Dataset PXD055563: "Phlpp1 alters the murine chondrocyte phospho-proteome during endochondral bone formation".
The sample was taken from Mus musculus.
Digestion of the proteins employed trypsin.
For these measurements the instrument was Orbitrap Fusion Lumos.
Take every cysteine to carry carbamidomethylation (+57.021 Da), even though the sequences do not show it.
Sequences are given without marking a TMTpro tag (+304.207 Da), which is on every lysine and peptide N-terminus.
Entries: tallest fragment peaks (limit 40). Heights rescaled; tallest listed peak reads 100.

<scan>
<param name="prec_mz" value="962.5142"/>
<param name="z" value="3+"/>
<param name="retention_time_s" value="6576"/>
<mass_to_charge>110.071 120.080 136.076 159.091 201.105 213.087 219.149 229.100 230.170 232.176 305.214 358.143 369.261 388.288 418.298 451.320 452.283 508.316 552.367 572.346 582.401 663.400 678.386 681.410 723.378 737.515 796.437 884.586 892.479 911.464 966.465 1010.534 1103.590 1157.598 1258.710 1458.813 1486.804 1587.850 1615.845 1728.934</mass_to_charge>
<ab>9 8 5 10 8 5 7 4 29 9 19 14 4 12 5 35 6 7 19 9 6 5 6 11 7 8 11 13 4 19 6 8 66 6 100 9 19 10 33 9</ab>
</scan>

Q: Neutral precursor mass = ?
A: Applying (m/z − 1.00728) × 3 yields 2884.521 Da.

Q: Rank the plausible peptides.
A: KFMQDPMEIFVDDETK
Chance of being right: 0.99

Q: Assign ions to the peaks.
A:
451.320 → y1
552.367 → y2
681.410 → y3
796.437 → y4
911.464 → y5
1010.534 → y6
1157.598 → y7
737.515 → b1
369.261 → b1++
884.586 → b2
508.316 → b3++
572.346 → b4++
1258.710 → b5
678.386 → b6++
1486.804 → b7
1615.845 → b8
1728.934 → b9
663.400 → y3-H2O
1458.813 → a7
1587.850 → a8
201.105 → int PM-CO
213.087 → int DP
229.100 → int PM
358.143 → int PME
120.080 → Imm-F
305.214 → tag ion

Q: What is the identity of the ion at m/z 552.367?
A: It is y2 at m/z 552.367: the last 2 residues (TK), charge 1+.